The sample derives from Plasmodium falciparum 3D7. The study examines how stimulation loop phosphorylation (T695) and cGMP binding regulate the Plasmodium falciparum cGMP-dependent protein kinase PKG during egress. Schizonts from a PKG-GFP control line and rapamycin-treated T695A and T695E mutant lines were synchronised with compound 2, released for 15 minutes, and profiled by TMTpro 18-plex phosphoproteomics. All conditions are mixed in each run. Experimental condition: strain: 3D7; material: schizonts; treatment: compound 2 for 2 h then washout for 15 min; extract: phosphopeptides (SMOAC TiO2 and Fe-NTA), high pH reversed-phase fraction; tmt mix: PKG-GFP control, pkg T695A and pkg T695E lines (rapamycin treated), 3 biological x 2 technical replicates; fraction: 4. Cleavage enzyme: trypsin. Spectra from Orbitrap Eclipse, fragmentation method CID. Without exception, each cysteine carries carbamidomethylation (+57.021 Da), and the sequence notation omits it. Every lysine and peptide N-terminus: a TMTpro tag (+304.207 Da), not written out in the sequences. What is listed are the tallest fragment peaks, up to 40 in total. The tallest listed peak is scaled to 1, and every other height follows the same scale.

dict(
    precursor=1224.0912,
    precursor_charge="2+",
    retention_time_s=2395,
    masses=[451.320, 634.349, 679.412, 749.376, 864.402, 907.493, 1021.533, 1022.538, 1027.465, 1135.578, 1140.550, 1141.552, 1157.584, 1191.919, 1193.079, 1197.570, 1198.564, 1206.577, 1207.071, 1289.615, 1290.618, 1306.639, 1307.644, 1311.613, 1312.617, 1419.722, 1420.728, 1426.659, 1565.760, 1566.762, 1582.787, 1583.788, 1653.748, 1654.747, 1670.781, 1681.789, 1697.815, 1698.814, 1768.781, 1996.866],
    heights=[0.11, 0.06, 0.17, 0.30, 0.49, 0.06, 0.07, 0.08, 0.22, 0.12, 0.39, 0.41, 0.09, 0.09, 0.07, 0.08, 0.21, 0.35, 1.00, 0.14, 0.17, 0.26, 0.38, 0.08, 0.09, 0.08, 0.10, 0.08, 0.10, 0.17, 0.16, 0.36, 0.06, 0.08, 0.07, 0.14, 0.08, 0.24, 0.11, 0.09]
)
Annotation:
  451.320 y1+
  634.349 b3+
  679.412 y3+
  749.376 b4+
  864.402 b5+
  907.493 y5+
  1021.533 y6+
  1022.538 y6+ isotope
  1027.465 b6+
  1135.578 y7+
  1140.550 b7+
  1141.552 b7+ isotope
  1197.570 b8+
  1198.564 b8+ isotope
  1289.615 y9-NH3+
  1290.618 y9-NH3+ isotope
  1306.639 y9+
  1307.644 y9+ isotope
  1311.613 b9+
  1312.617 b9+ isotope
  1419.722 y10+
  1420.728 y10+ isotope
  1565.760 y11-NH3+
  1566.762 y11-NH3+ isotope
  1582.787 y11+
  1583.788 y11+ isotope
  1653.748 b12+
  1654.747 b12+ isotope
  1697.815 y12+
  1698.814 y12+ isotope
ID: NTNDDYIGNNNNNNNK at M+1, probability 0.40; or NTNDDYIGN[+0.9840]NNNNNNK, probability 0.25; or NTNDDYIGNN[+0.9840]NNNNNK, probability 0.20
Protein's organism: Plasmodium falciparum